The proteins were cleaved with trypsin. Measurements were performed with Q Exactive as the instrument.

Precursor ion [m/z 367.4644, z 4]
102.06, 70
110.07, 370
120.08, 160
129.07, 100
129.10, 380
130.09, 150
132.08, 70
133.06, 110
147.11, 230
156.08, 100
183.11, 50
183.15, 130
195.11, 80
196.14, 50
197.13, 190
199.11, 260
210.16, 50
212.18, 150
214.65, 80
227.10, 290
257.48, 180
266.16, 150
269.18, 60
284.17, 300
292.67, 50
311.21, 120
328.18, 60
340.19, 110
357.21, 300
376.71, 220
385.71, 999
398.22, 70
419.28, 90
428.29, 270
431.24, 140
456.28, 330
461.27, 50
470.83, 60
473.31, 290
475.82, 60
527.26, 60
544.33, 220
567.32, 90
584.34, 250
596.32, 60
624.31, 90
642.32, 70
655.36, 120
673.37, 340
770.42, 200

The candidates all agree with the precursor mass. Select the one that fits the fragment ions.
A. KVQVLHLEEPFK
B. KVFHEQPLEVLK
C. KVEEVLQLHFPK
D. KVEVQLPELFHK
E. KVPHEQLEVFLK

Which one? D, KVEVQLPELFHK.

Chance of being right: 99%
Peak identities: Imm-E at 102.06, Imm-H at 110.07, Imm-F at 120.08, y1-H2O at 129.10, y1-NH3 at 130.09, y1 at 147.11, int(PE-CO) at 199.11, b2-H2O at 210.16, int(PE) at 227.10, y6^3 at 257.48, y2-H2O at 266.16, y2 at 284.17, b5^2 at 292.67, y5-H2O^2 at 328.18, b3-NH3 at 340.19, b3 at 357.21, y6-H2O^2 at 376.71, y6^2 at 385.71, int(LFH) at 398.22, a4 at 428.29, y3 at 431.24, b4 at 456.28, y4 at 544.33, b5-NH3 at 567.32, b5 at 584.34, int(PELFH) at 624.31, y5-H2O at 655.36, y5 at 673.37, y6 at 770.42